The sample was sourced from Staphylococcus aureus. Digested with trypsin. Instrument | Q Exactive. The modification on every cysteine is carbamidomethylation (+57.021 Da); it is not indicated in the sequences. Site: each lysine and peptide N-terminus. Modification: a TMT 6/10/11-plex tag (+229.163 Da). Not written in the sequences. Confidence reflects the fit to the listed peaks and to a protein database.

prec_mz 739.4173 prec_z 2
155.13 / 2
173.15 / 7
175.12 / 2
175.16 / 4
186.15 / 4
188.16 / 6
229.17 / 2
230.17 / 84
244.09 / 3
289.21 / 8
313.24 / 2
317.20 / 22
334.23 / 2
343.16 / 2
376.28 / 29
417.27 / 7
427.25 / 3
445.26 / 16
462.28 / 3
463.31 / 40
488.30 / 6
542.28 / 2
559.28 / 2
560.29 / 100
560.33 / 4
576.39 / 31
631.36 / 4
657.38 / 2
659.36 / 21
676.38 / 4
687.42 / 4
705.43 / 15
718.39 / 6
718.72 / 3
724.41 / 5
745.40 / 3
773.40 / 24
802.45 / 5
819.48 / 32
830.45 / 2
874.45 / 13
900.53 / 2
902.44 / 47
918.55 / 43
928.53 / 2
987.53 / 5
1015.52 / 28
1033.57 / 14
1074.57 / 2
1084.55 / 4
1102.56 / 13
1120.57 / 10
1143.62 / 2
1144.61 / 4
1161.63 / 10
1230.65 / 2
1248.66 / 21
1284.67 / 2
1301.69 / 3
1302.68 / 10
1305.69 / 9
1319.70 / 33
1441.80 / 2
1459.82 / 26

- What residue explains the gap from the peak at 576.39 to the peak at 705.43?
  The spacing of 129.04 matches glutamate (E), whose residue mass is 129.04.

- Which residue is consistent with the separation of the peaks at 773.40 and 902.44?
  With a residue mass of 129.04, glutamate (E) matches the gap of 129.04.

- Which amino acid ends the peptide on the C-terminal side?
  Lysine, K.

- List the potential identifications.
  SQDVNELSK (almost certain)

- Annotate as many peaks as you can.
  b3 at 560.29 | cleaved tag at 230.17 | b6 at 902.44 | y6 at 918.55 | y2 at 463.31 | y5 at 819.48 | y3 at 576.39 | y1 at 376.28 | b7 at 1015.52 | b5 at 773.40 | b1 at 317.20 | b4 at 659.36 | b2 at 445.26 | y4 at 705.43 | y7 at 1033.57 | a6 at 874.45 | b8 at 1102.56 | y8 at 1161.63 | a1 at 289.21 | a2 at 417.27 | a7 at 987.53 | y5-NH3 at 802.45 | b8-H2O at 1084.55 | a4 at 631.36 | y4-H2O at 687.42 | y8-NH3 at 1144.61 | internal-QD at 244.09 | a5 at 745.40 | b2-H2O at 427.25 | a8 at 1074.57 | b3-H2O at 542.28 | y8-H2O at 1143.62 | y6-H2O at 900.53 | internal-QDV at 343.16

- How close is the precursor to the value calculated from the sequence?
  The calculated m/z equals 739.4168; accordingly, the error equals +0.7 ppm.